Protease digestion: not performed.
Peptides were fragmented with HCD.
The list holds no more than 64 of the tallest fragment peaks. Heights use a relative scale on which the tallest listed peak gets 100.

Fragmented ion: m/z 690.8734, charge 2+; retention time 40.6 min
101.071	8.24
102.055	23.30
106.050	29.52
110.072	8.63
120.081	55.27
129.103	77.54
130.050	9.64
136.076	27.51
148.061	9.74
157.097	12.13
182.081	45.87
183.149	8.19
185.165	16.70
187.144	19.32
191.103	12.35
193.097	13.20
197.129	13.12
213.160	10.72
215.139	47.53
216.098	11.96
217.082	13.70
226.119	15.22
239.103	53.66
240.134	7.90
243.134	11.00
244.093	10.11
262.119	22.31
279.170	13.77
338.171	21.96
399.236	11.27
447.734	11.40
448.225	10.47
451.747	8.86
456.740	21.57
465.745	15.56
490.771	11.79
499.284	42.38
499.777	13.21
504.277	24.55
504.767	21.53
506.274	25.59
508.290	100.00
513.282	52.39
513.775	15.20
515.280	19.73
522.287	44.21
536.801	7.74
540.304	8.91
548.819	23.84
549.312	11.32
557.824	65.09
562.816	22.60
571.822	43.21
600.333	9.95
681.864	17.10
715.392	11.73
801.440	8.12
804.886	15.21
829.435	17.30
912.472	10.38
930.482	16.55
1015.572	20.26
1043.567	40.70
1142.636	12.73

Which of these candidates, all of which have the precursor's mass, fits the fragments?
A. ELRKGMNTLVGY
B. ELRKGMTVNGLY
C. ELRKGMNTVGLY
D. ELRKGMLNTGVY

The answer is A, ELRKGMNTLVGY. Matching the b and y ions to the spectrum gives 14 for A, 6 for B, 9 for C and 8 for D.

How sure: 0.99
Peak identities:
mz,ion
182.081,y1
239.103,y2
338.171,y3
243.134,b2
399.236,b3
715.392,b6
829.435,b7
930.482,b8
465.745,b8^2
1043.567,b9
522.287,b9^2
1142.636,b10
571.822,b10^2
600.333,b11^2
912.472,b8-18
456.740,b8-18^2
513.282,b9-18^2
513.775,b9-17^2
562.816,b10-18^2
102.055,a1
215.139,a2
801.440,a7
1015.572,a9
681.864,prec-18^2
129.103,int. VG-28
157.097,int. VG
185.165,int. LV-28
213.160,int. LV
216.098,int. NT
136.076,Y immonium